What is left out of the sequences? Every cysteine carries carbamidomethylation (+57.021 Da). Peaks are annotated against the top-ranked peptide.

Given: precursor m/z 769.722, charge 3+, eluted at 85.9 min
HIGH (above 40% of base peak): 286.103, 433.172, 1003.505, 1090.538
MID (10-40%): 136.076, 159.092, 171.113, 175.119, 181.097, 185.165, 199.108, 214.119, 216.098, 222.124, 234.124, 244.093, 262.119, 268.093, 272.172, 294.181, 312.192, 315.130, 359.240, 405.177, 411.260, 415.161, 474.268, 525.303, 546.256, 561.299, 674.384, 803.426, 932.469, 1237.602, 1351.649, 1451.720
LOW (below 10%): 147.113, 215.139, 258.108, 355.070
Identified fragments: 175.119 is y1, 359.240 is y3, 474.268 is y4, 561.299 is y5, 674.384 is y6, 803.426 is y7, 932.469 is y8, 1003.505 is y9, 1090.538 is y10, 1237.602 is y11, 1351.649 is y12, 286.103 is b2, 433.172 is b3, 546.256 is b4, 268.093 is b2-H2O, 415.161 is b3-H2O, 258.108 is a2, 405.177 is a3, 171.113 is int PT-CO, 181.097 is int PT-H2O, 199.108 is int PT, 214.119 is int VN, 215.139 is int TI, 234.124 is int NF-CO, 262.119 is int NF, 294.181 is int IPT-H2O, 312.192 is int IPT, 411.260 is int PTIV, 525.303 is int PTIVN
Sequence: [Acetyl]-ENFIPTIVNFSAEEISDAIR (confident, 99%)
Monoisotopic mass: 2306.1430 Da; Intensity explained: 85%; Backbone bonds with an ion: 14 of 19; From protein: Cytoplasmic dynein 1 heavy chain 1 (DYNC1H1, Q14204); Organism: Homo sapiens; Neutral mass: 2306.144 Da

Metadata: In terms of species, the sample is from Homo sapiens. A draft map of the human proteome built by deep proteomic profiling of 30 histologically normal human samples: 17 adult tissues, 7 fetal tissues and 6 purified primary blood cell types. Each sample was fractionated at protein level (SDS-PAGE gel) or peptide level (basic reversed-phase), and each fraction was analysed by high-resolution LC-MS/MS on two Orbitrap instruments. Sample conditions: clinical group: histologically normal; time: fetal; material: heart; extract: SDS-PAGE gel protein fractionation; method: gel fractionation, LTQ Orbitrap Velos; fraction: 04. The digest was prepared with trypsin. Fragment ions were generated by HCD.